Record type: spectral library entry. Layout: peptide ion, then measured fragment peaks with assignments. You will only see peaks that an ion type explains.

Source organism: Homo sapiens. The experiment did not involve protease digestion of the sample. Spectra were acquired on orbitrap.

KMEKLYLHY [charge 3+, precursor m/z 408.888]
86.095 / 932 imm. L/I
101.108 / 19 a1
110.072 / 286 imm. H
136.076 / 209 imm. Y
301.130 / 999 y2-H2O
319.141 / 17 y2
371.177 / 21 b3-H2O
372.159 / 19 b3-NH3
389.186 / 52 b3
414.215 / 121 y3-H2O
432.225 / 151 y3
489.286 / 147 a4
499.274 / 20 b4-H2O
500.256 / 77 b4-NH3
517.282 / 257 b4
577.275 / 32 y4-H2O
595.288 / 177 y4
602.371 / 41 a5
630.369 / 13 b5
708.372 / 33 y5
793.435 / 18 b6
Confidence: almost certain, 99%

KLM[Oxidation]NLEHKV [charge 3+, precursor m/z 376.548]
84.045 / 97 imm. E-H2O
84.082 / 999 imm. K-NH3
86.097 / 932 imm. L/I
102.056 / 147 imm. E
110.072 / 801 imm. H
192.124 / 42 y3^2
246.182 / 171 y2
325.223 / 41 b3-CH4SO
383.240 / 184 y3
389.223 / 48 b3
395.205 / 58 int. EHK
468.271 / 61 y8-CH4SO^2
486.238 / 162 b4-NH3
494.275 / 150 y4-H2O
500.271 / 45 y8^2
503.265 / 85 b4
512.284 / 119 y4
616.350 / 41 b5
625.366 / 43 y5
739.413 / 40 y6
Confidence: almost certain, 99%